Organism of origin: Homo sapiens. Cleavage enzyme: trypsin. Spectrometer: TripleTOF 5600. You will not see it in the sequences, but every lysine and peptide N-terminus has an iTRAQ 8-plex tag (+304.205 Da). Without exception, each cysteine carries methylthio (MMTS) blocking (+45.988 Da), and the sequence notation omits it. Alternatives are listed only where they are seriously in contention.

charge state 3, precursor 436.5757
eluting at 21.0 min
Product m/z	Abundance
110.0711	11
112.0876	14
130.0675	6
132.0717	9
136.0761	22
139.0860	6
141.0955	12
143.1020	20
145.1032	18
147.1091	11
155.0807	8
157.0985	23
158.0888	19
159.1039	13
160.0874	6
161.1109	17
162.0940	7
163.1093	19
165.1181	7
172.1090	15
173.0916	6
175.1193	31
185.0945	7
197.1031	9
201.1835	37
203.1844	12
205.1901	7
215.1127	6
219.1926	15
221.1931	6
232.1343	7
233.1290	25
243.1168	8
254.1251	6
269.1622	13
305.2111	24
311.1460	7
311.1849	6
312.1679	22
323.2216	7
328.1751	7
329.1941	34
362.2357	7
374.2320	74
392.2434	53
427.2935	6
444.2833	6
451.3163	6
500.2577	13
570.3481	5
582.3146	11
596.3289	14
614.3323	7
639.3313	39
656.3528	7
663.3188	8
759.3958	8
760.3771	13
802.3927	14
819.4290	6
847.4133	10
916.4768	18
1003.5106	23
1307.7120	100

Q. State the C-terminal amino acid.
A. Arginine, R.

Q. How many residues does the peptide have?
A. Peptide length = 10 residues.

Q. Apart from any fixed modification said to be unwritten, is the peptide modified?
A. The answer is no.

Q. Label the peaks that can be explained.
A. immonium R-17 (112.0876); immonium Y (136.0761); y(1) (175.1193); y(2)-17 (215.1127); tag ion (305.2111); y(3)-18 (311.1849); y(3)-17 (312.1679); internal GGGR (328.1751); y(3) (329.1941); b(1) (392.2434); y(6)-17 (582.3146); y(7)-17 (639.3313); y(7) (656.3528); y(8)-17 (802.3927); y(8) (819.4290); y(9) (916.4768); parent (1307.7120)

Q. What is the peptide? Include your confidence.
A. SPYGGGRPGR
Match probability: 99%

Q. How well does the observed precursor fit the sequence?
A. Calculated m/z 436.5756 implies an error of +0.3 ppm.